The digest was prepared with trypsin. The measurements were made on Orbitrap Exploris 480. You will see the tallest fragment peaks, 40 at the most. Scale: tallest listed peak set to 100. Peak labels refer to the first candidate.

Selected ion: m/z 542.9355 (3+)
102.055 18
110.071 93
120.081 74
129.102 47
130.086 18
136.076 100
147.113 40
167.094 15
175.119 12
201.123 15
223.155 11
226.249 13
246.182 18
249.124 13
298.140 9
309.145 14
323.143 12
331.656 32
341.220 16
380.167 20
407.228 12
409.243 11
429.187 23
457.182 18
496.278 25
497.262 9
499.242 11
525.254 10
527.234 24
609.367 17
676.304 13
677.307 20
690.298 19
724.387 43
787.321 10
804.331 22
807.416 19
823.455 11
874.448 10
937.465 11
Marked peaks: 147.113 y1, 246.182 y2, 409.243 y3, 496.278 y4, 609.367 y5, 724.387 y6, 823.455 y7, 380.167 b4, 527.234 b5, 690.298 b6, 804.331 b7, 129.102 y1-H2O, 130.086 y1-NH3, 787.321 b7-NH3, 499.242 a5, 201.123 LS internal, 110.071 imm H, 120.081 imm F, 136.076 imm Y
Leading candidate: AGHNFYNVDLSYVK (0.99)
Modifications: none
Elemental formula: C75H107N19O22
Calculated monoisotopic mass: 1625.7838 Da
Explained intensity: 67%
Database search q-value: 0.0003
Measured neutral mass: 1625.785 Da
Order not shown by the fragments: A1-N4